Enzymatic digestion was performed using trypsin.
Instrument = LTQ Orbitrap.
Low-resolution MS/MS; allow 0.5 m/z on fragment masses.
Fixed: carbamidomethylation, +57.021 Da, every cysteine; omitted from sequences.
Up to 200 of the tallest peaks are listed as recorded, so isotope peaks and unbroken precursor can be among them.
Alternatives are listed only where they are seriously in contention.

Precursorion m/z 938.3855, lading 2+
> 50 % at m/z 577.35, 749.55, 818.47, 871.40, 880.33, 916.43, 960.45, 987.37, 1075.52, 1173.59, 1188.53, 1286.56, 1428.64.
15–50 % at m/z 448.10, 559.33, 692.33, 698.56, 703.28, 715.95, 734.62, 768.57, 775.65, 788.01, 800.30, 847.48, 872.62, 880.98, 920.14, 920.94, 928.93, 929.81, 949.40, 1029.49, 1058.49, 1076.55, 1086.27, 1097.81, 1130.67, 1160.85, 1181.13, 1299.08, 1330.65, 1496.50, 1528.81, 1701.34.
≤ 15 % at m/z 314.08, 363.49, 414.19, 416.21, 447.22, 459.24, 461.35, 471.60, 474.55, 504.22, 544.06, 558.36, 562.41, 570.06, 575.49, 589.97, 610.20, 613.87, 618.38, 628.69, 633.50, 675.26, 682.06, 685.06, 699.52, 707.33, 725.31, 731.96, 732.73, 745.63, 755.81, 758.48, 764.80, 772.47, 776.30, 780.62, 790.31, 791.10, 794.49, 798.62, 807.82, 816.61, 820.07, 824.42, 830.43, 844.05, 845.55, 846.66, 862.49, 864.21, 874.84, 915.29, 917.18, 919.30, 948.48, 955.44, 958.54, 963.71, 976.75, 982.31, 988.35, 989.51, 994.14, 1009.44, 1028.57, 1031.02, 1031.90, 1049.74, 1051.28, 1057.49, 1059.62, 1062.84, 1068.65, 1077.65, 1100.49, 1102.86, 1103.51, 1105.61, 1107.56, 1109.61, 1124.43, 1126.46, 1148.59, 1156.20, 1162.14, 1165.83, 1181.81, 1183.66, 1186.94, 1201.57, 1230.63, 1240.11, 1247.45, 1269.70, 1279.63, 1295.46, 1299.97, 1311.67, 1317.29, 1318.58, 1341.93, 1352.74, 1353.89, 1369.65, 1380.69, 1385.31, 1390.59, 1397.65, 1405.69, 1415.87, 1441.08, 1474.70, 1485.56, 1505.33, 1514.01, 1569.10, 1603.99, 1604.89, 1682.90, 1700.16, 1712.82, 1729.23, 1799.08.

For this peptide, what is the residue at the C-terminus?
Arginine, symbol R.

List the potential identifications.
FAEIELDAAS[Phospho]GDEGSER, firm

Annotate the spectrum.
448.10 y4, 461.35 b4, 559.33 y5-H2O, 562.41 a5, 577.35 y5, 692.33 y6, 703.28 b6, 749.55 y7, 800.30 b7-H2O, 818.47 b7, 871.40 b8-H2O, 916.43 y8, 960.45 b9 or y10-H3PO4, 987.37 y9, 988.35 y9 13C, 1029.49 b10-H3PO4, 1058.49 y10, 1059.62 y10 13C, 1075.52 y11-H3PO4, 1076.55 y11-H3PO4 13C, 1109.61 b10-H2O, 1173.59 y11, 1188.53 y12-H3PO4, 1201.57 b12-H3PO4, 1286.56 y12, 1330.65 b13-H3PO4, 1428.64 b13, 1474.70 b15-H3PO4, 1485.56 b14, 1528.81 y14

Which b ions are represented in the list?
b4, b6, b7, b13 and b14.

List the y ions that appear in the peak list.
y4, y5, y6, y7, y8, y9, y10, y11, y12 and y14.